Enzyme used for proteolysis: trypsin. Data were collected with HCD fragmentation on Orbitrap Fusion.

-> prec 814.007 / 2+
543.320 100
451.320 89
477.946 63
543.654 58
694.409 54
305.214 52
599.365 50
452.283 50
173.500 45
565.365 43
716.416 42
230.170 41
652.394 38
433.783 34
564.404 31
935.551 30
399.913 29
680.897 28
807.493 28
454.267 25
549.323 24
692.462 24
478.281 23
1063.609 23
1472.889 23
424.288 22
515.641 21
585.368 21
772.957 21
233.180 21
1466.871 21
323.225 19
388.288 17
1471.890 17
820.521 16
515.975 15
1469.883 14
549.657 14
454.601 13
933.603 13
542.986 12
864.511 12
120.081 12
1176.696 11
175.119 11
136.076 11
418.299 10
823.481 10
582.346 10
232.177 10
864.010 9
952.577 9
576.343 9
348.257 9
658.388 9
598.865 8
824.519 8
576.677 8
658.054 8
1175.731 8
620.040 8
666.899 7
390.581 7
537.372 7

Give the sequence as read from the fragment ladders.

The uncharged mass of the precursor at m/z 814.007 (2+) is 1625.999 Da.

Start at 19.018 (water plus a proton) and follow the y series from the C-terminus:
y1 451.320: +432.302 = K(+304.21)
y2 564.404: +113.084 = L/I
y3 692.462: +128.058 = Q
y4 820.521: +128.059 = Q
y5 933.603: +113.082 = L/I
y7 1175.731: +242.128 = possibly E + L/I
The gap from the last y ion to the whole peptide (MH+) is 451.28, which corresponds to F with the terminal +304.21

b-ion ladder, read starting at the N-terminus, from a single proton (1.007):
b1 452.283: +451.276 = F with the terminal +304.21
b2 565.365: +113.082 = L/I
b3 694.409: +129.044 = E
b4 807.493: +113.084 = L/I
b5 935.551: +128.058 = Q
b6 1063.609: +128.058 = Q
b7 1176.696: +113.087 = L/I
Gap from the last b ion to MH+ - H2O: 432.30 = K(+304.21)

Assigned peptide [+304.2071]-FLELQQLK[+304.2071], theoretical mass 1626.000 Da. The ladders do not distinguish L from I.

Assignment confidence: 99%
Labelled peaks: y1+ = 451.32; y2+ = 564.40; y3+ = 692.46; y4+ = 820.52; y5+ = 933.60; y7+ = 1175.73; b1+ = 452.28; b2+ = 565.37; b3+ = 694.41; b4+ = 807.49; b5+ = 935.55; b6+ = 1063.61; b7+ = 1176.70; a1+ = 424.29; a2+ = 537.37; imm(F) = 120.08; cleaved tag = 305.21